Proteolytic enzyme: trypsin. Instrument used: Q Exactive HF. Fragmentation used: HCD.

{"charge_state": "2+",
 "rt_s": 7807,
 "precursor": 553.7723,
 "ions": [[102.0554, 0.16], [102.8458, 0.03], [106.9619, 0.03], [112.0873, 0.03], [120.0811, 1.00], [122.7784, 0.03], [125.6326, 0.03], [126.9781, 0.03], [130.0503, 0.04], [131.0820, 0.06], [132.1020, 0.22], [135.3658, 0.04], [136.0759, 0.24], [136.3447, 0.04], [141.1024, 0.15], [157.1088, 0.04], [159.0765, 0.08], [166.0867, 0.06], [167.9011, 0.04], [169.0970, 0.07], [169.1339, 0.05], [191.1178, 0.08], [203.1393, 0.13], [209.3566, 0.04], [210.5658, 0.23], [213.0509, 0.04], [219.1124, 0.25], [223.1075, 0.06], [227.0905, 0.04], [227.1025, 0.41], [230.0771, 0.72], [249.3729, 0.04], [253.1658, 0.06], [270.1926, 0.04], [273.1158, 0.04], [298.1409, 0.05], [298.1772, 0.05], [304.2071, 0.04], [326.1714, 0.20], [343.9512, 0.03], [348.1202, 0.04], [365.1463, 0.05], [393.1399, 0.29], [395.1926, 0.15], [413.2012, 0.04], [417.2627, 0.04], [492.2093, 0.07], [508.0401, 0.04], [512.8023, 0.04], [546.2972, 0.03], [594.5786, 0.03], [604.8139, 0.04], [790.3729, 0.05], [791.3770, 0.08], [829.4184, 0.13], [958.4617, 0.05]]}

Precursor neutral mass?
1105.530 Da, from (m/z − 1.00728) × 2.

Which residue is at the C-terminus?
L/I (leucine or isoleucine).

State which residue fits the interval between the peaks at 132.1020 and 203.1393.
Subtraction gives 71.0373, which matches the residue mass of alanine (A) (71.0371).

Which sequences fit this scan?
DNYVPEVSAL
Est. probability: 98%

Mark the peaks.
102.0554 is immonium E; 132.1020 is y1; 136.0759 is immonium Y; 203.1393 is y2; 213.0509 is b2-NH3; 230.0771 is b2; 326.1714 is int VPE; 365.1463 is a3; 393.1399 is b3; 413.2012 is int PEVS; 492.2093 is b4

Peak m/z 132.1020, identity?
m/z 132.1020 corresponds to y1, i.e. the last residue (L), charge 1+.

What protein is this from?
Small ribosomal subunit protein eS17 (RPS17, P08708), residues 82 to 91.

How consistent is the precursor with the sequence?
+0.8 ppm, based on a calculated m/z of 553.7719.

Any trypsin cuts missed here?
There are none.